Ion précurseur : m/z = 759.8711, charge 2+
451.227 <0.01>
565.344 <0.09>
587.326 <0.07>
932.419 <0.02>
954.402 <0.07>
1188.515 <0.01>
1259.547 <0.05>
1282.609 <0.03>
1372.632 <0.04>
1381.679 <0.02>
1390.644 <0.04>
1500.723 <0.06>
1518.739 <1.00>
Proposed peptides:
* HVVDATHGDPHALK + a sodium ion in place of a proton (+21.982 Da) (site open) (low)
Observed mass: 1517.728 Da
Annotation:
mz,ion
1518.74,prec
565.34,y5
954.40,b9
1259.55,b12
1372.63,b13
1282.61,y12
1381.68,y13
1188.52,b11

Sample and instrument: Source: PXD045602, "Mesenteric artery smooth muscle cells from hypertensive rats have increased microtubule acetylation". In terms of species, the sample is from Rattus norvegicus. Conditions of this sample: material: mesenteric artery; extract: anti-acetylated tubulin immunoprecipitation, trypsin and Glu-C digest. The protein sample was treated with trypsin for digestion. Instrument | timsTOF Pro. Multiply charged fragments may be listed at their singly charged m/z, since the data were charge-deconvoluted.